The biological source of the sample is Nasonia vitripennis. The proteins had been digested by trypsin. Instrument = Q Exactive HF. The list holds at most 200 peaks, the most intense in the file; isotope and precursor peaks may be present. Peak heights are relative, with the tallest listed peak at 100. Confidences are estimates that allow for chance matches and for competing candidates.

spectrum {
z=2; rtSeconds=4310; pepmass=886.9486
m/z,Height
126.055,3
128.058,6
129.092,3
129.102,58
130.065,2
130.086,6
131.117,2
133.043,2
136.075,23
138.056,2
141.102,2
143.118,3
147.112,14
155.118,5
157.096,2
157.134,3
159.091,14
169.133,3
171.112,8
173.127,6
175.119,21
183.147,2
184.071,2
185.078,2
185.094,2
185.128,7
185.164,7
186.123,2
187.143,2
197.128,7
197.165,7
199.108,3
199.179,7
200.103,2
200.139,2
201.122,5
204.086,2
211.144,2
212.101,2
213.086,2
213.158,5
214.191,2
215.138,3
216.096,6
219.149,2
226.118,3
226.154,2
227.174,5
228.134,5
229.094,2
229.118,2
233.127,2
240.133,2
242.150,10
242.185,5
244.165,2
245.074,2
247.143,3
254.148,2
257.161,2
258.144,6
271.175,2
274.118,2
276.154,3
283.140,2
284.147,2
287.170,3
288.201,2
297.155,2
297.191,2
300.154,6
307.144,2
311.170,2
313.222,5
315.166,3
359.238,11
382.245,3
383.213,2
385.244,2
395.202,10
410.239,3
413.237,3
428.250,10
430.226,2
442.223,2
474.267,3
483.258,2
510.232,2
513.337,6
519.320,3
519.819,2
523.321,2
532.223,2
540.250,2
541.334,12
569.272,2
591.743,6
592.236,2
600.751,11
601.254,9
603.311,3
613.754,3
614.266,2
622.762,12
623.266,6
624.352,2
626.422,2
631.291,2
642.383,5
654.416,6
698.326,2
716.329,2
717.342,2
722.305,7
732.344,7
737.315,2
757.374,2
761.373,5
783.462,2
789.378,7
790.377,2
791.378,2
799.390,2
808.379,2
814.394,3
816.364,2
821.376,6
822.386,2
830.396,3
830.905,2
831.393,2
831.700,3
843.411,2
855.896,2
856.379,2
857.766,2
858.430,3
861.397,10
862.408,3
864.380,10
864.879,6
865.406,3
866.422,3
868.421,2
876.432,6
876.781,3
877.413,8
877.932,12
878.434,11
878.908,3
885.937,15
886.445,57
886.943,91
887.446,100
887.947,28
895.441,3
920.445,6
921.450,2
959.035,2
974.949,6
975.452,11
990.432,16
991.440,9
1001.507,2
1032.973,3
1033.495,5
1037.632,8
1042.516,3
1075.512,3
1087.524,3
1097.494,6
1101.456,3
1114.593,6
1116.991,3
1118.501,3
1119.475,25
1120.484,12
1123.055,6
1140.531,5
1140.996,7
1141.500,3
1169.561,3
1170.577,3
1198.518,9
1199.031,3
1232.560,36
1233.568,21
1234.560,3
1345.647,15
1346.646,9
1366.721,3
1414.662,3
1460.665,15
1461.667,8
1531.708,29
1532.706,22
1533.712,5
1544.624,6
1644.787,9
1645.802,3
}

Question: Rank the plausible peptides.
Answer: KIADILEEEEEDALR
Reliability: 99%

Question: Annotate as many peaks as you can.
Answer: y1 (175.119); a2 (214.191); b2 (242.185); y2-NH3 (271.175); y2 (288.201); internal IAD (300.154); b3 (313.222); y3 (359.238); b4-H2O (410.239); internal IADI (413.237); b4 (428.250); y4 (474.267); a5 (513.337); b5-H2O (523.321); b5 (541.334); y5 (603.311); a6 (626.422); b6 (654.416); y6 (732.344); b7 (783.462); b14-NH3 2+ (791.378); y14-NH3 2+ (814.394); y7 (861.397); precursor-H2O 2+ (877.932); precursor-H2O 2+ iso1 (878.434); precursor 2+ (886.943); precursor 2+ iso1 (887.446); precursor 2+ iso2 (887.947); y8 (990.432); y8 iso1 (991.440); y9-H2O (1101.456); y9 (1119.475); y9 iso1 (1120.484); y10 (1232.560); y10 iso1 (1233.568); y10 iso2 (1234.560); y11 (1345.647); y11 iso1 (1346.646); b12 (1414.662); y12 (1460.665); y12 iso1 (1461.667); y13 (1531.708); y13 iso1 (1532.706); y13 iso2 (1533.712); y14 (1644.787); y14 iso1 (1645.802)

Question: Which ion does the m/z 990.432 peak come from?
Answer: The identity of the m/z 990.432 peak is y8: the last 8 residues (EEEEDALR), charge 1+.